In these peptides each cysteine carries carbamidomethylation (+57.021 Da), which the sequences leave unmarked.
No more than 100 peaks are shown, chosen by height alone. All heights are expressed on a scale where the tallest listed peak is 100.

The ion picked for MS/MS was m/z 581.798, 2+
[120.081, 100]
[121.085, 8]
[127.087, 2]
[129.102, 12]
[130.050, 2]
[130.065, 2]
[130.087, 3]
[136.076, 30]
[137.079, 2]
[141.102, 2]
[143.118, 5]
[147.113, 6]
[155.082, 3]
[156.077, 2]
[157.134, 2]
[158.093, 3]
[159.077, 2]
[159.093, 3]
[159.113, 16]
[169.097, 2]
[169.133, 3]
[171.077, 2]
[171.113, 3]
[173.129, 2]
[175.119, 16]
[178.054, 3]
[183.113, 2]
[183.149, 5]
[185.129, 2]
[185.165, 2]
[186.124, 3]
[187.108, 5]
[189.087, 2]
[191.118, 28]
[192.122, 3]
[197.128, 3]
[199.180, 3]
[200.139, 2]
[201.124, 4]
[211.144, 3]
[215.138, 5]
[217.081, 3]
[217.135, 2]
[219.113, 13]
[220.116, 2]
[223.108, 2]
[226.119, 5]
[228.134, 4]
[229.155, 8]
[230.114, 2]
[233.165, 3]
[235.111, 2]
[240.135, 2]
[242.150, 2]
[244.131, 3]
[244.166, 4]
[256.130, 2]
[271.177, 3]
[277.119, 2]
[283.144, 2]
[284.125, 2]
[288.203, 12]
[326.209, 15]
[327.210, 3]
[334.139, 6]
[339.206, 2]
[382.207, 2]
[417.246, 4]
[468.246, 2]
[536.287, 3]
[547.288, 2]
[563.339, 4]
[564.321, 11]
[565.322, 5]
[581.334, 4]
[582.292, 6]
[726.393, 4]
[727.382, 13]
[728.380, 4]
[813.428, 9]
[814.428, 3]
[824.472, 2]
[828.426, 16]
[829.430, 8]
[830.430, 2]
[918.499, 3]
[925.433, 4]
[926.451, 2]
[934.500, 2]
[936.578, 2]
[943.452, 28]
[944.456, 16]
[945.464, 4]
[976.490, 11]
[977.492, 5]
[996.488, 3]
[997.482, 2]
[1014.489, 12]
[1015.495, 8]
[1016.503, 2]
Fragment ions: y1 +R (175.119), y5 (726.393), y6 +S (813.428), y7 +Y (976.490), b2 +SV (187.108), y1-NH3 (158.093), b2-H2O (169.097), a2 (159.113), immonium F (120.081), immonium Y (136.076), immonium F iso1 (121.085), immonium Y iso1 (137.079), y6 iso1 (814.428), y7 iso1 (977.492)
Proposed peptide: SVYSYFIQR [0.95]
Chemical formula: C55H79N13O15
Theoretical neutral mass: 1161.5819 Da
Share of listed intensity explained: 35%
Backbone bonds with an ion: 4 of 8
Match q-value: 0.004
Observed mass: 1161.581 Da
Residues the ladder does not order: S1-V2, Y5-Q8

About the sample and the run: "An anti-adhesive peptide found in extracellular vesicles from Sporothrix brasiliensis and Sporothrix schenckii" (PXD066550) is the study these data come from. Derived from Sporothrix sp. Digestion: trypsin. Spectra were recorded on Orbitrap Exploris 480 using HCD fragmentation.